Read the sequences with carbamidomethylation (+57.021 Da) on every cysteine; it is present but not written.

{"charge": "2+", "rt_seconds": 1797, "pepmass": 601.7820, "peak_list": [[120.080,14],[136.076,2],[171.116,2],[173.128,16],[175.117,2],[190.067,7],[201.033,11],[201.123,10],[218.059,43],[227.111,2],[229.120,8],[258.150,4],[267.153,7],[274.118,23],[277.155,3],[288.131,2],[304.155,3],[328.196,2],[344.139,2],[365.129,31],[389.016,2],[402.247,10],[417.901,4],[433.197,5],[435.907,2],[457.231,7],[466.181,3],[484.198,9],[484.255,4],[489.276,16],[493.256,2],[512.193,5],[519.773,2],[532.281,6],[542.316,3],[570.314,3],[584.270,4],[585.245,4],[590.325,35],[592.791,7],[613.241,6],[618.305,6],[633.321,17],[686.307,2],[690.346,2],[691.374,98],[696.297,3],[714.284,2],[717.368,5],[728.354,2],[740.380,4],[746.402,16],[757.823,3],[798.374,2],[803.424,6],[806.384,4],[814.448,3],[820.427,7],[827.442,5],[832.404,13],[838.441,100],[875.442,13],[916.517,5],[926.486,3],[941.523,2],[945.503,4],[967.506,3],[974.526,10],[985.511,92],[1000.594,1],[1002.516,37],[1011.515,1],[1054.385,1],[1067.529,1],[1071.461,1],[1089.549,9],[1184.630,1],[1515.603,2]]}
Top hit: GCFFTTSGGLR
Estimated confidence: 99%
Could also be: n/a
Mods: only the fixed ones
Molecular formula: C52H79N15O16S
Theoretical neutral mass: 1201.5550 Da
Precursor mass error: -4.6 ppm
Explained intensity: 61%
Order taken from the database: G1-C2, G8-L10
Assigned peaks:
120.080 imm(F)
175.117 y1
190.067 a2
218.059 b2
328.196 y3-NH3
365.129 b3
402.247 y4
484.198 a4
484.255 y9-H2O 2+
489.276 y5
493.256 y9 2+
512.193 b4
585.245 a5
590.325 y6
592.791 parent-H2O 2+
613.241 b5
691.374 y7
714.284 b6
820.427 y8-H2O
838.441 y8
967.506 y9-H2O
985.511 y9

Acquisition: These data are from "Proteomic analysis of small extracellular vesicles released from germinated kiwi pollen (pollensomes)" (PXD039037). The material is from Actinidia chinensis. Recorded for this sample: material: extracellular vesicles from pollen; treatment: germinated pollen; medium: germination medium (10% sucrose, boric acid, calcium nitrate). Protease for the digest: trypsin. Instrument used: TripleTOF 6600.